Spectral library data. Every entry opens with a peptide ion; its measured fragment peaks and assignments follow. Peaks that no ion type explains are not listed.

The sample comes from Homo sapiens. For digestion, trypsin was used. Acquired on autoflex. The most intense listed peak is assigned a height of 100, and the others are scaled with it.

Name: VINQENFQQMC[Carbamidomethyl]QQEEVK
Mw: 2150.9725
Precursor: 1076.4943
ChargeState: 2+
(375.22 22) y3;(486.22 30) int QEEV;
(504.26 25) y4;(567.27 25) b5-NH3;
(584.30 54) b5;(615.30 23) y5-NH3;
(632.31 25) y5;(760.38 21) y6;
(827.39 31) b7-H2O;(845.41 66) b7;
(904.90 28) y14-NH3++;(920.41 100) y7;
(961.90 34) y15-NH3++;(970.41 63) y15++;
(973.47 84) b8;(1051.46 50) y8;
(1067.98 23) precursor-NH3++;(1068.47 56) precursor-NH3++ 13C;
(1101.52 16) b9;(1307.56 19) y10;
(1454.66 19) y11
Certainty: 99%